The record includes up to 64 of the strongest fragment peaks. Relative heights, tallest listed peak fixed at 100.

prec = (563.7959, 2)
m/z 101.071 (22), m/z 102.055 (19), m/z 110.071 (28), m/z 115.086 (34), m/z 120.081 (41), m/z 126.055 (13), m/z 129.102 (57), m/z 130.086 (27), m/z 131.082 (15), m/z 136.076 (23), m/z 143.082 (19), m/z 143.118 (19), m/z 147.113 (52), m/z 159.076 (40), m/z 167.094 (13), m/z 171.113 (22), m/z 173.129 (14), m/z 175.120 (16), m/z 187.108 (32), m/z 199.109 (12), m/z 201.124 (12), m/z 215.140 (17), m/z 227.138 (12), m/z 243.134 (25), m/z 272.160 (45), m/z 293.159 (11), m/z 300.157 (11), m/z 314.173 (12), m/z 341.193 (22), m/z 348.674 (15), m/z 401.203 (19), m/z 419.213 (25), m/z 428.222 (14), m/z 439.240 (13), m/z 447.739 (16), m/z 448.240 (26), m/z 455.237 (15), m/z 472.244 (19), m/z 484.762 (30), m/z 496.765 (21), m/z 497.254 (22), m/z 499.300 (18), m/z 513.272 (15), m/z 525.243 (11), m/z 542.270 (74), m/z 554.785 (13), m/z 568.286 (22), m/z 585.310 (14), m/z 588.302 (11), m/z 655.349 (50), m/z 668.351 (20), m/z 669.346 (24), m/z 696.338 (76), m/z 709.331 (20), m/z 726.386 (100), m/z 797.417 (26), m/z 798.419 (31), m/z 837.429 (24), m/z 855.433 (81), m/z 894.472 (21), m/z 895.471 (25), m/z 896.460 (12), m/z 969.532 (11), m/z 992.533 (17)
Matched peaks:
147.113	y1+ +K
341.193	y2+ +H[Carbamidomethyl]
455.237	y3+ +N
542.270	y4+ +S
655.349	y5+ +I
726.386	y6+ +A
855.433	y7+ +E
428.222	y7++
484.762	y8++ +L
513.272	y9++ +G
159.076	b2+ +TG
272.160	b3+ +L
401.203	b4+ +E
472.244	b5+ +A
129.102	y1-H2O+
130.086	y1-NH3+
525.243	y4-NH3+
837.429	y7-H2O+
419.213	y7-H2O++
131.082	a2+
143.118	internal-GL-CO
171.113	internal-GL
173.129	internal-IS-CO
201.124	internal-IS
215.140	internal-LE-CO
243.134	internal-LE
300.157	internal-GLE
314.173	internal-LEA
102.055	imm E
110.071	imm H
Likeliest peptide: TGLEAISNH[Carbamidomethyl]K
Posterior probability: 90%
Mods: carbamidomethylation on H9
Elemental formula: C47H79N15O17
Theoretical neutral mass: 1125.5778 Da
Matched intensity: 56%
Bonds covered: 9 of 9
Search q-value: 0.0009
Protein's organism: Homo sapiens
Precursor neutral mass: 1125.577 Da
Order not shown by the fragments: none

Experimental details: Origin (species): Homo sapiens. Pooled plasma or CSF digested with lab-specific protocols (in-gel, in-solution, SP3, PreOmics kits; trypsin or LysC-trypsin), iRT peptides spiked; nano/micro-flow LC on Orbitrap (Exploris, Q Exactive HF/HF-X) or timsTOF, DDA and DIA, ten replicates per setup. Digested with trypsin. Ion dissociation was performed by HCD.